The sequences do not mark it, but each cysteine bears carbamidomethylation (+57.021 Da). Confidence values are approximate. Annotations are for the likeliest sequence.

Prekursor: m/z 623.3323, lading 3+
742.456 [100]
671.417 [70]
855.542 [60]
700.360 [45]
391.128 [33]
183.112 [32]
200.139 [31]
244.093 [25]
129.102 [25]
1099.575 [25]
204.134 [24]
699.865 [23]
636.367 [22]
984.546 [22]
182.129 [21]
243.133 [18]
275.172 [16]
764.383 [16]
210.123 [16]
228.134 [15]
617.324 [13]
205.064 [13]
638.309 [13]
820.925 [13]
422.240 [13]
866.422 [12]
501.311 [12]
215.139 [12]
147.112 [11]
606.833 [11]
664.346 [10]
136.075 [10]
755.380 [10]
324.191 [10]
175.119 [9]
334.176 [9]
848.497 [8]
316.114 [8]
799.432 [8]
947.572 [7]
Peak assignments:
147.112 y1
204.134 y2
275.172 y3
422.240 y4
636.367 y6
984.546 y9
1099.575 y10
606.833 y11^2
664.346 y12^2
699.865 y13^2
764.383 y14^2
820.925 y15^2
228.134 b2
129.102 y1-18
755.380 y14-18^2
210.123 b2-18
324.191 b3-17
638.309 b6-18
866.422 b8-18
200.139 a2
617.324 prec-18^3
316.114 EAD internal
136.075 Y immonium
Best hit: QVIEADLDGYKTLFAGK (0.99)
Mods: none
Molecular formula: C85H134N20O27
Explained intensity: 43%
Bond coverage: 12 of 16
Source protein: V-type proton ATPase subunit H (SMACR_04272, A0A8S9A232)
Observed mass: 1866.975 Da
Another precursor seems to contribute: DAGM(ox)IAGLNVLR (2+), giving y1 175.119, b3 244.093, b4 391.128, y4 501.311, y6 671.417, y7 742.456, y8 855.542

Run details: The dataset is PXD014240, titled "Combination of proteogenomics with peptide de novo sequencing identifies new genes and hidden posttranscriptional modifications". Organism(s): Sordaria macrospora. Experimental condition: strain: R19027 (wild type); genotype: wild type; genome: PRJNA391581; material: mycelium; time: 7 days; medium: BMM liquid medium; method: trypsin digestion, pH 8. Digested with trypsin.